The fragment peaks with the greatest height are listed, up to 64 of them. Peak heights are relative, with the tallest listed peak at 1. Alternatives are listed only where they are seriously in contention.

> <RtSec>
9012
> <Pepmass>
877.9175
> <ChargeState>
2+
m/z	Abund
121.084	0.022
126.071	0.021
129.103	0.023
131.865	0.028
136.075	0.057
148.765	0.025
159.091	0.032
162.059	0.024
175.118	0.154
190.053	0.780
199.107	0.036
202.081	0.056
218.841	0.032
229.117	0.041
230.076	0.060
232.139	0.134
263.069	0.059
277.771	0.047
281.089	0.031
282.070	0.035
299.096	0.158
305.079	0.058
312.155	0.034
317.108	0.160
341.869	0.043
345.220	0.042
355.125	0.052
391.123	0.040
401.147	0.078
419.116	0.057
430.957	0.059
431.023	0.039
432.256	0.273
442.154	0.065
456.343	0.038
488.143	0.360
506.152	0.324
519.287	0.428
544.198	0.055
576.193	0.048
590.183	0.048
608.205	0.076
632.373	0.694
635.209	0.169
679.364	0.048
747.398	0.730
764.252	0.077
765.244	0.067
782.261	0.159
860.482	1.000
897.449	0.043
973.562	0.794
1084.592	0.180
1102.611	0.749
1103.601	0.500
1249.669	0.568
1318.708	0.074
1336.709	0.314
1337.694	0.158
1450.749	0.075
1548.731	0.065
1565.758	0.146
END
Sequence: [Acetyl]-M[Oxidation]DNSFEILDLSSLGR
Confidence: 0.99
PTMs: acetylation on the N-terminus and oxidation on M1 | Molecular formula: C74H119N19O28S | Error: +0.7 ppm | Bonds covered: 14 of 14 | Source protein: FUNDC1 (MEDL_69069, A0A8S3VQY7) | Protein positions: 1-15 | Organism: Mytilus edulis | Measured neutral mass: 1753.820 Da | Residues the ladder does not order: none
Identified fragments:
- y1, 175.12
- y2, 232.14
- y3, 345.22
- y4, 432.26
- y5, 519.29
- y6, 632.37
- y7, 747.40
- y8, 860.48
- y9, 973.56
- y10, 1102.61
- y11, 1249.67
- y12, 1336.71
- y13, 1450.75
- y14, 1565.76
- b1, 190.05
- b2, 305.08
- b3, 419.12
- b4, 506.15
- b6, 782.26
- y10-18, 1084.59
- y12-18, 1318.71
- y14-17, 1548.73
- b3-64, 355.13
- b4-64, 442.15
- b4-18, 488.14
- b5-18, 635.21
- b6-18, 764.25
- b6-17, 765.24
- a1, 162.06
- a3, 391.12
- int(NS), 202.08
- int(LD), 229.12
- int(DN), 230.08
- int(DNS-18), 299.10
- int(DNS), 317.11

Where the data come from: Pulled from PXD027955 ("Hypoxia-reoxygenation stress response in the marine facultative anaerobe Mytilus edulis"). The biological source of the sample is Mytilus edulis. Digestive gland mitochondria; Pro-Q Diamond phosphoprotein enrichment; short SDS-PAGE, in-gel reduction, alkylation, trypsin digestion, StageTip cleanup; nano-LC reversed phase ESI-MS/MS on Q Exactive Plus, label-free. Experimental condition: material: digestive gland mitochondria; extract: phosphoprotein enrichment; treatment: normoxic control. The digestion used trypsin.